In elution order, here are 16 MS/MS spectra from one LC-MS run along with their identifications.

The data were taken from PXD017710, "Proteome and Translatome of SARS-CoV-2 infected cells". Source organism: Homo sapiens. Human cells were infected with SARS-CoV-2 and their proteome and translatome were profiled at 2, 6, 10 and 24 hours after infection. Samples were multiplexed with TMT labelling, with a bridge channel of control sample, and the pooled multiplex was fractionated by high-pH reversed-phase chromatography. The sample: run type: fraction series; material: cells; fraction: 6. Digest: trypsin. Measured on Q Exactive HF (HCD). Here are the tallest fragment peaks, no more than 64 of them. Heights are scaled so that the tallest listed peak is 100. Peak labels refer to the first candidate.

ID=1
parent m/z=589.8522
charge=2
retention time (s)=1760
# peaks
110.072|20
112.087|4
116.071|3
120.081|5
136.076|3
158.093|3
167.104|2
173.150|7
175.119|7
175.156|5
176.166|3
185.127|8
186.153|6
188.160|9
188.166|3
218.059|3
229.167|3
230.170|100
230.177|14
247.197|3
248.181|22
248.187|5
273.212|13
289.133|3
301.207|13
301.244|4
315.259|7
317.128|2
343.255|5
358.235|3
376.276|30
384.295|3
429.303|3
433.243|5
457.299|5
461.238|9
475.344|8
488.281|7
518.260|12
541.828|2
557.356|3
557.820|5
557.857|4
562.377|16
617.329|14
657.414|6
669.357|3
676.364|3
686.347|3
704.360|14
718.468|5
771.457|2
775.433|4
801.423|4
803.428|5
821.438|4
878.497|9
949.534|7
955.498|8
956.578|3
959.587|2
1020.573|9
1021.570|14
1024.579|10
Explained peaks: {"y1": 376.276, "y2": 475.344, "y3": 562.377, "y5": 718.468, "y6": 878.497, "b1": 301.207, "b2": 461.238, "b3": 518.260, "b4": 617.329, "b5": 704.360, "b6": 803.428, "b5-H2O": 686.347, "a1": 273.212, "a2": 433.243, "a5": 676.364, "a6": 775.433, "internal C[Carbamidomethyl]GV": 317.128, "cleaved tag": 230.170}
Plausible peptides:
1) [TMT6plex]-AC[Carbamidomethyl]GVSVK[TMT6plex] (99%)
Calculated mass: 1177.6895 Da | Cleavages seen: 6 of 6 | Residues the ladder does not order: none

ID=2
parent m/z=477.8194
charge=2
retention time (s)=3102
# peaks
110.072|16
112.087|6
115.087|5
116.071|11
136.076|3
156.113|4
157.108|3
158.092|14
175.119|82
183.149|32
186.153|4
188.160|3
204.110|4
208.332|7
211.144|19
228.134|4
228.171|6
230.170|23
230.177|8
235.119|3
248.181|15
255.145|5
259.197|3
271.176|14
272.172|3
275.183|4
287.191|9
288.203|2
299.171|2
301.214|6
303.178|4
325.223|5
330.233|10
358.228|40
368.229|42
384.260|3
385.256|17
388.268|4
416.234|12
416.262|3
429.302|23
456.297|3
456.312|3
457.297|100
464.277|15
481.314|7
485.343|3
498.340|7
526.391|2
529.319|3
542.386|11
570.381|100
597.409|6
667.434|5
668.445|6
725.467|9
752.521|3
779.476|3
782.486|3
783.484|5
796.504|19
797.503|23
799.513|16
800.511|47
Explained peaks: {"y1": 175.119, "y2": 288.203, "y3": 385.256, "y4": 498.340, "y5": 597.409, "y6": 668.445, "b1": 287.191, "b2": 358.228, "b3": 457.297, "b4": 570.381, "b5": 667.434, "y1-H2O": 157.108, "y1-NH3": 158.092, "y2-NH3": 271.176, "y3-NH3": 368.229, "y4-NH3": 481.314, "a1": 259.197, "a2": 330.233, "a3": 429.302, "a4": 542.386, "internal LP-CO": 183.149, "internal LP": 211.144, "imm. R-NH3": 112.087, "cleaved tag": 230.170}
Plausible peptides:
1) [TMT6plex]-GAVLPIR (99%)
Calculated mass: 953.6225 Da | Cleavages seen: 6 of 6 | Residues the ladder does not order: none

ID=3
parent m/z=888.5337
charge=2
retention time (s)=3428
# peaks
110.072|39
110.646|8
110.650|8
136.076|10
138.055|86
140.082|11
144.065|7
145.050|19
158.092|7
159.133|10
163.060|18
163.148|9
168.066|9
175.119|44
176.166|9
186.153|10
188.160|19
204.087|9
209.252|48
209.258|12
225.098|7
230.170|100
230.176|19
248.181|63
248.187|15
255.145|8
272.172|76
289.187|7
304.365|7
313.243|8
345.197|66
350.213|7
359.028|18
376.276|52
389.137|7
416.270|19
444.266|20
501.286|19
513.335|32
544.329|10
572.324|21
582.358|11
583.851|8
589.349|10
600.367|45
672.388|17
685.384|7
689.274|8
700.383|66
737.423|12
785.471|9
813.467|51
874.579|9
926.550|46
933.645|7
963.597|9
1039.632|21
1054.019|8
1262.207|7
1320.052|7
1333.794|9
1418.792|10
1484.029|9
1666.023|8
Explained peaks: {"y1": 376.276, "y2": 513.335, "y3": 600.367, "y4": 737.423, "y6": 963.597, "b1": 345.197, "b2": 444.266, "b3": 501.286, "b4": 572.324, "b5": 700.383, "b6": 813.467, "b7": 926.550, "b8": 1039.632, "y3-H2O": 582.358, "a2": 416.270, "a4": 544.329, "a5": 672.388, "a6": 785.471, "imm. H": 110.072, "cleaved tag": 230.170}
Plausible peptides:
1) [TMT6plex]-DVGAQILLHSHK[TMT6plex] (99%)
Calculated mass: 1775.0459 Da | Cleavages seen: 11 of 11 | Residues the ladder does not order: none

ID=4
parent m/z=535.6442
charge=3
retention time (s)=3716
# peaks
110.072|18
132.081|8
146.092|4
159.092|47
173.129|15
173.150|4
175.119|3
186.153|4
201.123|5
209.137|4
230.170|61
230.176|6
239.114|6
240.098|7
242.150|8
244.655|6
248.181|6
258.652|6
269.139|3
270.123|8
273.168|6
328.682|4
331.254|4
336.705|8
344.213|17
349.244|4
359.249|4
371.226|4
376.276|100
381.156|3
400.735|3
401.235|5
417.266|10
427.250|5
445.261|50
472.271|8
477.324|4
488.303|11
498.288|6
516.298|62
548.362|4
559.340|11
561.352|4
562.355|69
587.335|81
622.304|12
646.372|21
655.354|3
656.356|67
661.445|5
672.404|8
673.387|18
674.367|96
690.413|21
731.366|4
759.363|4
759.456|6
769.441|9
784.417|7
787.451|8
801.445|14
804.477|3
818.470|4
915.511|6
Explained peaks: {"y1": 376.276, "y2": 562.355, "y3": 690.413, "y4": 818.470, "b1": 344.213, "b2": 445.261, "b3": 516.298, "b4": 587.335, "b5": 674.367, "b6": 787.451, "b7": 915.511, "y1-NH3": 359.249, "y2-NH3 2+": 273.168, "y3-H2O": 672.404, "y3-NH3": 673.387, "y4-NH3": 801.445, "b2-H2O": 427.250, "b3-H2O": 498.288, "b5-H2O": 656.356, "b6-H2O": 769.441, "a2": 417.266, "a3": 488.303, "a4": 559.340, "a5": 646.372, "a6": 759.456, "internal SL-CO": 173.129, "internal SL": 201.123, "internal LQ": 242.150, "imm. W": 159.092, "cleaved tag": 230.170}
Plausible peptides:
1) [TMT6plex]-NTAASLQQWK[TMT6plex] (99%)
Calculated mass: 1603.9088 Da | Cleavages seen: 9 of 9 | Residues the ladder does not order: none
Another precursor seems to contribute: [TMT6plex]-DYNHWLATK[TMT6plex], charge 3, m/z 535.96; its peaks: y2 477.324, y3 548.362, b3 622.304, y4 661.445, b4 759.363

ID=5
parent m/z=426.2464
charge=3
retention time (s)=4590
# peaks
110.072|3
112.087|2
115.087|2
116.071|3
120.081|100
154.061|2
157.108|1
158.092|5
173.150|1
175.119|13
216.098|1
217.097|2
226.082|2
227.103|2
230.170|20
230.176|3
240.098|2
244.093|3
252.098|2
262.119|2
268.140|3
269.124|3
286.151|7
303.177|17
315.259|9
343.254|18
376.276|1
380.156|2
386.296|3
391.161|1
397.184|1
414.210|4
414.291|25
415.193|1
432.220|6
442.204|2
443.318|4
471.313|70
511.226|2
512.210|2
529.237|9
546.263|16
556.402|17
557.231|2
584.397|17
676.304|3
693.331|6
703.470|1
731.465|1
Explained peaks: {"y1": 175.119, "y2": 303.177, "y3": 432.220, "y4": 546.263, "y5": 693.331, "b1": 343.254, "b2": 414.291, "b3": 471.313, "b4": 584.397, "b5": 731.465, "y1-H2O": 157.108, "y1-NH3": 158.092, "y2-NH3": 286.151, "y3-H2O": 414.210, "y3-NH3": 415.193, "y4-NH3": 529.237, "y5-NH3": 676.304, "a1": 315.259, "a2": 386.296, "a3": 443.318, "a4": 556.402, "a5": 703.470, "internal NE-CO": 216.098, "internal NE-H2O": 226.082, "internal NE": 244.093, "internal FN": 262.119, "internal FNE": 391.161, "imm. R-NH3": 112.087, "imm. F": 120.081, "cleaved tag": 230.170}
Plausible peptides:
1) [TMT6plex]-LAGLFNEQR (99%)
Calculated mass: 1275.7138 Da | Cleavages seen: 8 of 8 | Residues the ladder does not order: none

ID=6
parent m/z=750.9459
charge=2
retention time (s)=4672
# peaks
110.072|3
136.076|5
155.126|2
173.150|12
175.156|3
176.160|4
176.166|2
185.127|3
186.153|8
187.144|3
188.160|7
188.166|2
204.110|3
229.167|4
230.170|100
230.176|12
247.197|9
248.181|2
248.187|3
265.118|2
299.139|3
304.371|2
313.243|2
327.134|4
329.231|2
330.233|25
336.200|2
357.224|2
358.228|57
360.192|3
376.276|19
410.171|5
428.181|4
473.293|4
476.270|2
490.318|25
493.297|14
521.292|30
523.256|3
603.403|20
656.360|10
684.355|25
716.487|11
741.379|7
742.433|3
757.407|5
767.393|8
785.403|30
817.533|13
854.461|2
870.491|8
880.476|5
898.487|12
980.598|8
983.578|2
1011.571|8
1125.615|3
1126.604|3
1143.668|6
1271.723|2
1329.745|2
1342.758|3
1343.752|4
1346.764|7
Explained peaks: {"y1": 376.276, "y2": 490.318, "y3": 603.403, "y4": 716.487, "y5": 817.533, "y6": 980.598, "y7": 1143.668, "b1": 358.228, "b2": 521.292, "b3": 684.355, "b4": 785.403, "b5": 898.487, "b6": 1011.571, "b7": 1125.615, "y2-NH3": 473.293, "b4-H2O": 767.393, "b5-H2O": 880.476, "a1": 330.233, "a2": 493.297, "a3": 656.360, "a4": 757.407, "a5": 870.491, "a6": 983.578, "precursor-NH3 2+": 742.433, "internal YT": 265.118, "internal YY-CO": 299.139, "internal YY": 327.134, "internal YYT-H2O": 410.171, "internal YYT": 428.181, "imm. Y": 136.076, "cleaved tag": 230.170}
Plausible peptides:
1) [TMT6plex]-QYYTLLNK[TMT6plex] (99%)
Calculated mass: 1499.8754 Da | Cleavages seen: 7 of 7 | Residues the ladder does not order: none

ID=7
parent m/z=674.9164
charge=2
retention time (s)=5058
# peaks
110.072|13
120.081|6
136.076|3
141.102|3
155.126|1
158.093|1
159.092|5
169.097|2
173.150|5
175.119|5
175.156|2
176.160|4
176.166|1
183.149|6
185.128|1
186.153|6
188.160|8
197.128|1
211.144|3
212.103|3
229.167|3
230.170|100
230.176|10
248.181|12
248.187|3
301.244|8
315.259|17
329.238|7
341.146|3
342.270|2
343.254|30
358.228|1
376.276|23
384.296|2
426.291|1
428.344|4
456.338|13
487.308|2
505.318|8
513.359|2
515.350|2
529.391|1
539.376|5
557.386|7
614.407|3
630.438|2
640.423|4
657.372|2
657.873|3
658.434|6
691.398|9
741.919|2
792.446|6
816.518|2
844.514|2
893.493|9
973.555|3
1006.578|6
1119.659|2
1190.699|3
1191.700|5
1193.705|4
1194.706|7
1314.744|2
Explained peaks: {"y1": 376.276, "y2": 505.318, "y3": 691.398, "y4": 792.446, "y5": 893.493, "y6": 1006.578, "b1": 343.254, "b2": 456.338, "b3": 557.386, "b4": 658.434, "b5": 844.514, "b6": 973.555, "y2-H2O": 487.308, "b3-H2O": 539.376, "b4-H2O": 640.423, "a1": 315.259, "a2": 428.344, "a3": 529.391, "a4": 630.438, "a5": 816.518, "imm. W": 159.092, "cleaved tag": 230.170}
Plausible peptides:
1) [TMT6plex]-LITTWEK[TMT6plex] (99%)
Calculated mass: 1347.8168 Da | Cleavages seen: 6 of 6 | Residues the ladder does not order: none

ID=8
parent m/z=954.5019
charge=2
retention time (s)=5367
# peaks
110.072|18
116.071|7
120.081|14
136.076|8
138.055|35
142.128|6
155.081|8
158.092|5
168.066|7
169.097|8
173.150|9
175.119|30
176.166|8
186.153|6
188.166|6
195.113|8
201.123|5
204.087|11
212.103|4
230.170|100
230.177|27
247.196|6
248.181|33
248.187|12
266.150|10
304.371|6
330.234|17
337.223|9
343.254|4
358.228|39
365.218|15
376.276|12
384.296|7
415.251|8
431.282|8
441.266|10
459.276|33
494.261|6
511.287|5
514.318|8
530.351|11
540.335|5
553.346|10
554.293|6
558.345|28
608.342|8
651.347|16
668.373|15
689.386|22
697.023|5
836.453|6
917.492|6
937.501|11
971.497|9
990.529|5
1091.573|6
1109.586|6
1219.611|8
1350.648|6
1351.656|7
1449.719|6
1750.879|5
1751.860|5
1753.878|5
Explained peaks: {"y1": 175.119, "y6": 668.373, "y9": 971.497, "y11": 1219.611, "y12": 1350.648, "y13": 1449.719, "b1": 358.228, "b2": 459.276, "b3": 558.345, "b4": 689.386, "b5": 836.453, "b6": 937.501, "b8": 1109.586, "y1-NH3": 158.092, "y5-NH3": 554.293, "y6-NH3": 651.347, "b2-H2O": 441.266, "b3-H2O": 540.335, "b7-H2O": 990.529, "b8-H2O": 1091.573, "a1": 330.234, "a2": 431.282, "a3": 530.351, "internal PA": 169.097, "internal PP": 195.113, "internal TV": 201.123, "internal PPA": 266.150, "internal PPAV": 365.218, "internal PPAVE": 494.261, "imm. F": 120.081, "cleaved tag": 230.170, "y12 isotope": 1351.656}
Plausible peptides:
1) [TMT6plex]-QTVMFTATMPPAVER (99%)
Calculated mass: 1906.9848 Da | Cleavages seen: 9 of 14 | Residues the ladder does not order: A7-T8, P10-E14

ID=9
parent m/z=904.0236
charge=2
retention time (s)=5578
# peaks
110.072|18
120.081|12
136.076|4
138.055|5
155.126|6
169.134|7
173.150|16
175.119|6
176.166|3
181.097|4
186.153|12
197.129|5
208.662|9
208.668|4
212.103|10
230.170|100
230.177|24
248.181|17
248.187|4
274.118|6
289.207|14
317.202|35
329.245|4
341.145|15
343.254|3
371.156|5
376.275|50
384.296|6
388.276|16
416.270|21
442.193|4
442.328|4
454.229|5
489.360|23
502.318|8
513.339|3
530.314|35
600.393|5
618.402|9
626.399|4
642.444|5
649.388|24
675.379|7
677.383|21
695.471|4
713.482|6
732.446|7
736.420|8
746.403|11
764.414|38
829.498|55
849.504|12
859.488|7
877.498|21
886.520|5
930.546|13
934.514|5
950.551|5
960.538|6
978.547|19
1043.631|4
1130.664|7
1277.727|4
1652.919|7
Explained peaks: {"y1": 376.275, "y2": 489.360, "y3": 618.402, "y4": 732.446, "y5": 829.498, "y6": 930.546, "y7": 1043.631, "y8": 1130.664, "y9": 1277.727, "b1": 317.202, "b2": 416.270, "b3": 530.314, "b4": 677.383, "b5": 764.414, "b6": 877.498, "b7": 978.547, "y3-H2O": 600.393, "b5-H2O": 746.403, "b6-H2O": 859.488, "b7-H2O": 960.538, "a1": 289.207, "a2": 388.276, "a3": 502.318, "a4": 649.388, "a5": 736.420, "a6": 849.504, "a7": 950.551, "internal PN": 212.103, "internal PNE": 341.145, "internal TPNE": 442.193, "internal PNEI": 454.229, "imm. F": 120.081, "cleaved tag": 230.170}
Plausible peptides:
1) [TMT6plex]-SVNFSLTPNEIK[TMT6plex] (99%)
Calculated mass: 1806.0293 Da | Cleavages seen: 11 of 11 | Residues the ladder does not order: none

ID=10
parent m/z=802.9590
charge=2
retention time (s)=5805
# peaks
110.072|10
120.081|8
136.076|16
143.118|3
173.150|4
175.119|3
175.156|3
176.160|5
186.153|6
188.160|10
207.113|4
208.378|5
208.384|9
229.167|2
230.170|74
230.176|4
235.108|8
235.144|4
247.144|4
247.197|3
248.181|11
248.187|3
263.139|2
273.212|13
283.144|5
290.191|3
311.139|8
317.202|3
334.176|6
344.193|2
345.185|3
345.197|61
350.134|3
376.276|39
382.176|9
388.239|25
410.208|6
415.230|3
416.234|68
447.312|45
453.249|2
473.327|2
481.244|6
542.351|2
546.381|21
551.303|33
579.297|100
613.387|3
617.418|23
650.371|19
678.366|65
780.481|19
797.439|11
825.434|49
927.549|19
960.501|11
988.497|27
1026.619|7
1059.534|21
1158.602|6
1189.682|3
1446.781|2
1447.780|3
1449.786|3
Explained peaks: {"y1": 376.276, "y2": 447.312, "y3": 546.381, "y4": 617.418, "y5": 780.481, "y6": 927.549, "y7": 1026.619, "y8": 1189.682, "b1": 345.197, "b2": 416.234, "b3": 579.297, "b4": 678.366, "b5": 825.434, "b6": 988.497, "b7": 1059.534, "b8": 1158.602, "a1": 317.202, "a2": 388.239, "a3": 551.303, "a4": 650.371, "a5": 797.439, "a6": 960.501, "internal AY-CO": 207.113, "internal AY": 235.108, "internal YV-CO": 235.144, "internal VF": 247.144, "internal YV": 263.139, "internal FY-CO": 283.144, "internal FY": 311.139, "internal AYV": 334.176, "internal FYA": 382.176, "internal YVF": 410.208, "internal AYVF": 481.244, "imm. F": 120.081, "imm. Y": 136.076, "cleaved tag": 230.170}
Plausible peptides:
1) [TMT6plex]-DAYVFYAVAK[TMT6plex] (99%)
Calculated mass: 1603.9016 Da | Cleavages seen: 9 of 9 | Residues the ladder does not order: none

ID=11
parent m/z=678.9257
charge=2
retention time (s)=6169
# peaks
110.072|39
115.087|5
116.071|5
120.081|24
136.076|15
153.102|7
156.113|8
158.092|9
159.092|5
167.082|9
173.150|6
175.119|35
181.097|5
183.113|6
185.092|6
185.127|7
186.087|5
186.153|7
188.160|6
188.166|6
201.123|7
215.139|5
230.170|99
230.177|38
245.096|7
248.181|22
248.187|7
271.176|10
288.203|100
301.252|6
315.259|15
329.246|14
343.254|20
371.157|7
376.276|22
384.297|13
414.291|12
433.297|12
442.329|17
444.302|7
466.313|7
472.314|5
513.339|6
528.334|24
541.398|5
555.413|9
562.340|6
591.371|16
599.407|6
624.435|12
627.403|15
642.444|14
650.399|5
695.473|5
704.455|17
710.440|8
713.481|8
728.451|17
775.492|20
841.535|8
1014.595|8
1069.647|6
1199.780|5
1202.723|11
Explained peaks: {"y1": 175.119, "y2": 288.203, "y9": 1014.595, "b1": 343.254, "b2": 414.291, "b3": 528.334, "b4": 627.403, "b5": 728.451, "b6": 841.535, "b8": 1069.647, "y1-NH3": 158.092, "y2-NH3": 271.176, "b5-H2O": 710.440, "a1": 315.259, "a4": 599.407, "cleaved tag": 230.170}
Plausible peptides:
1) [TMT6plex]-IANVTLIDLR (99%)
Calculated mass: 1355.8339 Da | Cleavages seen: 8 of 9 | Residues the ladder does not order: I7-D8

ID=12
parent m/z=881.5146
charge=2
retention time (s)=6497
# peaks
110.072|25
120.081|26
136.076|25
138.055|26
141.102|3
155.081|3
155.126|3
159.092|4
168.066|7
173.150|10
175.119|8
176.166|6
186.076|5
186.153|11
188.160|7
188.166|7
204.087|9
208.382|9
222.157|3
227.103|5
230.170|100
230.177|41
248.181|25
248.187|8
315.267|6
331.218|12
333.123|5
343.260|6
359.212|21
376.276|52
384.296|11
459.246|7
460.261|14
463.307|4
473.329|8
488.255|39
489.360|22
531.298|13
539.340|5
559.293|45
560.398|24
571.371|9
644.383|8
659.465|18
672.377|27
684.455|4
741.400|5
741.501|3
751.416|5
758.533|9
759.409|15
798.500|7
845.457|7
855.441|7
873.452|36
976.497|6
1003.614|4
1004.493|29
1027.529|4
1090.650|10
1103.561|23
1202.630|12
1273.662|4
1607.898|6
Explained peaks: {"y1": 376.276, "y2": 489.360, "y3": 560.398, "y4": 659.465, "y5": 758.533, "y7": 1003.614, "y8": 1090.650, "b1": 359.212, "b2": 488.255, "b3": 559.293, "b4": 672.377, "b5": 759.409, "b6": 873.452, "b7": 1004.493, "b8": 1103.561, "b9": 1202.630, "b10": 1273.662, "y5-NH3": 741.501, "b5-H2O": 741.400, "b6-H2O": 855.441, "a1": 331.218, "a2": 460.261, "a3": 531.298, "a4": 644.383, "a6": 845.457, "a7": 976.497, "internal SNM": 333.123, "cleaved tag": 230.170}
Plausible peptides:
1) [TMT6plex]-EEAISNMVVALK[TMT6plex] (99%)
Calculated mass: 1761.0112 Da | Cleavages seen: 11 of 11 | Residues the ladder does not order: none

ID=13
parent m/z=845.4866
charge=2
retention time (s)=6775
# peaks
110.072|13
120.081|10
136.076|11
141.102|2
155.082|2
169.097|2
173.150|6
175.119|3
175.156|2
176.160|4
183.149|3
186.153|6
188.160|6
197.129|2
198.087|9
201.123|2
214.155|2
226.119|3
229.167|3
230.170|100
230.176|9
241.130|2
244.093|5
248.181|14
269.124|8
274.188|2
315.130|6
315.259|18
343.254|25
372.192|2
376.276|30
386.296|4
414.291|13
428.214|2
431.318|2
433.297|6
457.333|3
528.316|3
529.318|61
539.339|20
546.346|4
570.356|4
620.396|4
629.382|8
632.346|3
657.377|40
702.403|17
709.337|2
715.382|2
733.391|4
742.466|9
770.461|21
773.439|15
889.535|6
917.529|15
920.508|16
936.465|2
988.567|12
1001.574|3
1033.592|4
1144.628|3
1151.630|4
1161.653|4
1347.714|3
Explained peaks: {"y1": 376.276, "y2": 539.339, "y3": 702.403, "y4": 773.439, "y5": 920.508, "y6": 1033.592, "y7": 1161.653, "y9": 1347.714, "b1": 343.254, "b2": 414.291, "b3": 529.318, "b4": 657.377, "b5": 770.461, "b6": 917.529, "b7": 988.567, "b8": 1151.630, "y7-NH3": 1144.628, "a1": 315.259, "a2": 386.296, "a4": 629.382, "a5": 742.466, "a6": 889.535, "internal DQ": 244.093, "internal ADQ": 315.130, "internal ADQI": 428.214, "imm. F": 120.081, "imm. Y": 136.076, "cleaved tag": 230.170}
Plausible peptides:
1) [TMT6plex]-LADQIFAYYK[TMT6plex] (99%)
Calculated mass: 1688.9543 Da | Cleavages seen: 9 of 9 | Residues the ladder does not order: none

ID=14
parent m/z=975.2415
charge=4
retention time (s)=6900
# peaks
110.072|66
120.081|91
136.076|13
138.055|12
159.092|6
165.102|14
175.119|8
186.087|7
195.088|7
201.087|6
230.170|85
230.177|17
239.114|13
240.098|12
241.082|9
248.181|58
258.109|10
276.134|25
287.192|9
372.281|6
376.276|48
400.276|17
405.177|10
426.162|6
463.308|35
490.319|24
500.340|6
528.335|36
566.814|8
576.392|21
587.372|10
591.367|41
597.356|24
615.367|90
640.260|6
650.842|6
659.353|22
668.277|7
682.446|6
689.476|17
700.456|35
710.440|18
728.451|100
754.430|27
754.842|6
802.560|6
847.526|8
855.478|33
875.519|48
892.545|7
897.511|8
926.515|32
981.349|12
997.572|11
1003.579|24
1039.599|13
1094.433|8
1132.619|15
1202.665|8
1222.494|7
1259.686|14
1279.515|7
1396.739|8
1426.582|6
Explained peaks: {"y1": 376.276, "y2": 490.319, "y3": 591.367, "y4": 754.430, "y5": 855.478, "y6": 926.515, "y7": 1039.599, "y8": 1202.665, "y9": 1259.686, "y10": 1396.739, "b1": 287.192, "b2": 400.276, "b3": 528.335, "b4": 615.367, "b5": 728.451, "b6": 875.519, "b7": 1003.579, "b8": 1132.619, "b4-H2O": 597.356, "b5-H2O": 710.440, "a2": 372.281, "a3": 500.340, "a4": 587.372, "a5": 700.456, "a6": 847.526, "internal QG": 186.087, "internal HG": 195.088, "internal AE": 201.087, "internal HT": 239.114, "internal QE-H2O": 240.098, "internal QE": 258.109, "internal FQ": 276.134, "internal FQE": 405.177, "imm. H": 110.072, "imm. F": 120.081, "imm. Y": 136.076, "imm. W": 159.092, "cleaved tag": 230.170}
Plausible peptides:
1) [TMT6plex]-GLQSIFQEQGMAESVHTWQDHGYLATYTNK[TMT6plex] (99%)
Calculated mass: 3896.9198 Da | Cleavages seen: 18 of 29 | Residues the ladder does not order: Q9-D20

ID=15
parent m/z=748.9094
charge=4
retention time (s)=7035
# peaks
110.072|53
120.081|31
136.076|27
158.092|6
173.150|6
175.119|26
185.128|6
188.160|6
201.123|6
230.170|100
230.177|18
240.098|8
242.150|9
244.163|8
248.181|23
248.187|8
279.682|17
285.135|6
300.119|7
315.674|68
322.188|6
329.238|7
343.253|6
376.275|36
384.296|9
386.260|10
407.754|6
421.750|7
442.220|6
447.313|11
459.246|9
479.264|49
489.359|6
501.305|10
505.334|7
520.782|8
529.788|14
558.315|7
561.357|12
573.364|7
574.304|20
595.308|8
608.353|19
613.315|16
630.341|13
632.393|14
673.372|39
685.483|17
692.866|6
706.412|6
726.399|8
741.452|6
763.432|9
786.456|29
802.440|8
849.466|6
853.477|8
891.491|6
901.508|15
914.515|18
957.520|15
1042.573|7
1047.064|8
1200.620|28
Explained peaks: {"y1": 175.119, "y2": 322.188, "y3": 459.246, "y4": 558.315, "y6": 802.440, "y7": 901.508, "y10": 1200.620, "b3": 630.341, "b3 2+": 315.674, "b5 2+": 421.750, "b6": 957.520, "b6 2+": 479.264, "b7 2+": 529.788, "b8 2+": 595.308, "y1-NH3": 158.092, "y3-NH3": 442.220, "b3-NH3": 613.315, "b4-NH3": 726.399, "b7-H2O 2+": 520.782, "internal PSD": 300.119, "imm. H": 110.072, "imm. F": 120.081, "cleaved tag": 230.170}
Plausible peptides:
1) [TMT6plex]-REDIVDTMVFK[TMT6plex]PSDVMLVHFR (99%)
Calculated mass: 2991.6080 Da | Cleavages seen: 12 of 20 | Residues the ladder does not order: R1-D3, I4-V5, V9-K11, P12-D14, M16-L17
Another precursor seems to contribute: [TMT6plex]-QTDVLQQLSIQMANAK[TMT6plex], charge 3, m/z 749.43; its peaks: y1 376.275, y2 447.313, y3 561.357, b3 574.304, y4 632.393, b4 673.372, y5 763.432, b5 786.456, y6 891.491, b6 914.515, b7 1042.573

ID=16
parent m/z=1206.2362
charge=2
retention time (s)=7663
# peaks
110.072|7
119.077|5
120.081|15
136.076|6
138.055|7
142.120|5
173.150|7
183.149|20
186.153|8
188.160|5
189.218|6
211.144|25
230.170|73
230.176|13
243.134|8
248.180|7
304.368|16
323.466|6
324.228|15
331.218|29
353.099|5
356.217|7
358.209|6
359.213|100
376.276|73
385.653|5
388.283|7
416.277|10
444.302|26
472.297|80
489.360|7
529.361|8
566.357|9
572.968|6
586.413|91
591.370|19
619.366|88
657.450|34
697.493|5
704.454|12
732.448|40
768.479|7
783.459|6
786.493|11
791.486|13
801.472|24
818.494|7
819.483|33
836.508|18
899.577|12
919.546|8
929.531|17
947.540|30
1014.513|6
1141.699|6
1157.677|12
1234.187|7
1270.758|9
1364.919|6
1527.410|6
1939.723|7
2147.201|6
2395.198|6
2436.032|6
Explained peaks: {"y1": 376.276, "y2": 489.360, "y3": 586.413, "y4": 657.450, "y5": 786.493, "y6": 899.577, "y8": 1141.699, "b1": 359.213, "b2": 472.297, "b3": 619.366, "b4": 732.448, "b5": 819.483, "b6": 947.540, "b8": 1157.677, "b9": 1270.758, "y5-H2O": 768.479, "b5-H2O": 801.472, "b6-H2O": 929.531, "a1": 331.218, "a2": 444.302, "a3": 591.370, "a4": 704.454, "a5": 791.486, "a6": 919.546, "internal PI-CO": 183.149, "internal PI": 211.144, "internal LE": 243.134, "internal PIL": 324.228, "internal LLE": 356.217, "internal PILLE": 566.357, "imm. F": 120.081, "cleaved tag": 230.170}
Plausible peptides:
1) [TMT6plex]-EIFLSQPILLELEAPLK[TMT6plex] (99%)
Calculated mass: 2410.4493 Da | Cleavages seen: 14 of 16 | Residues the ladder does not order: P7-I8, L10-E11